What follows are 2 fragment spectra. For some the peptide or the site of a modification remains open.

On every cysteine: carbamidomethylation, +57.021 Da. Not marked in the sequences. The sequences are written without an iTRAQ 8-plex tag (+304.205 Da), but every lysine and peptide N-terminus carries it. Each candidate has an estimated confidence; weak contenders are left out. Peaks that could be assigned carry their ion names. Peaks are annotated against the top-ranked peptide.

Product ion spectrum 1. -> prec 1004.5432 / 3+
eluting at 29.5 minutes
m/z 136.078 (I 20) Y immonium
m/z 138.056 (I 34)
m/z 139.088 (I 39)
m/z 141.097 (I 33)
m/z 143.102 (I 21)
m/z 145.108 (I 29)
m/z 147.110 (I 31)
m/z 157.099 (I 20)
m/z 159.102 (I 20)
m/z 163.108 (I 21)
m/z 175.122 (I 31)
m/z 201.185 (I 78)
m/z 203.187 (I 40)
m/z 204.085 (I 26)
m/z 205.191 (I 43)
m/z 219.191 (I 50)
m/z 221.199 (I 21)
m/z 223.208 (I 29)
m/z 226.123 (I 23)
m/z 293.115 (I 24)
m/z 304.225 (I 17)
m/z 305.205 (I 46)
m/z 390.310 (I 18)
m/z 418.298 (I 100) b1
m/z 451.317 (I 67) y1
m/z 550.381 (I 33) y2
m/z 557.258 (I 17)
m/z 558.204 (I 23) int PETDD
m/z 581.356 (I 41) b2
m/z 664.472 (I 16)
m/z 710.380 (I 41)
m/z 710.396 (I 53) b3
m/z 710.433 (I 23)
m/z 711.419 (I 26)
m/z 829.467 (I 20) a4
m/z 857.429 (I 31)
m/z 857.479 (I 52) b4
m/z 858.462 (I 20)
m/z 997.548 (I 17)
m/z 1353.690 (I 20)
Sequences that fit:
#1 IYEFPETDDEEENKLVK selected as M+1 | probable
#2 IYEFPETDDEEEN(+0.98)KLVK | outside chance
Modifications: only the fixed ones | Calculated mass: 3009.5951 Da | Intensity explained: 31% | Organism: Felis catus | Order not shown by the fragments: P5-L15

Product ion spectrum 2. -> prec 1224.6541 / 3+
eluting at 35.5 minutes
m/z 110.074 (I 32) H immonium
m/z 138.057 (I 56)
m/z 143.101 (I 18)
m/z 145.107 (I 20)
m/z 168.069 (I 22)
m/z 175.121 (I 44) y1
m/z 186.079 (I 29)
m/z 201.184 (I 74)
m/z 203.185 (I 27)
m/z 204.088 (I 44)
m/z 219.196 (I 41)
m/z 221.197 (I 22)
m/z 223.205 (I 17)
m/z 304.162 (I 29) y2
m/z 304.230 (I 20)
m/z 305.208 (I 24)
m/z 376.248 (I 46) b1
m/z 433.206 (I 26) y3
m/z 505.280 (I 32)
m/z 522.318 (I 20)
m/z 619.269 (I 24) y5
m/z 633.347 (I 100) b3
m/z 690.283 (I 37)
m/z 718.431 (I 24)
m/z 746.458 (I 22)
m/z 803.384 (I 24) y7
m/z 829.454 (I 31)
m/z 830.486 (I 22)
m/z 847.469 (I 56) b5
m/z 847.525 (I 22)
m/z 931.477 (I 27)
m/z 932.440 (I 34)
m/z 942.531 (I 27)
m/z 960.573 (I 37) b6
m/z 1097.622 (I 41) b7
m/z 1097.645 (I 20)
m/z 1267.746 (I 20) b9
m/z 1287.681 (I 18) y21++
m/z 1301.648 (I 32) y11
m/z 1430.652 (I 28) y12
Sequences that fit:
#1 AEQITIHAVGIGEANKEELQQIAGEEER selected as M+1 | favoured
#2 AEQITIHAVGIGEANKEELQQ(+0.98)IAGEEER | outside chance
Organism: Felis catus

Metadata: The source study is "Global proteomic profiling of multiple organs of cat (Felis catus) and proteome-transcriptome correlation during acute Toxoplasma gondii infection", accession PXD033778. The sample was sourced from Felis catus. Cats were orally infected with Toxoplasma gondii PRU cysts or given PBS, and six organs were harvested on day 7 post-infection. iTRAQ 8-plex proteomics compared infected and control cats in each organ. Proteolysis: trypsin. The instrument used was TripleTOF 5600.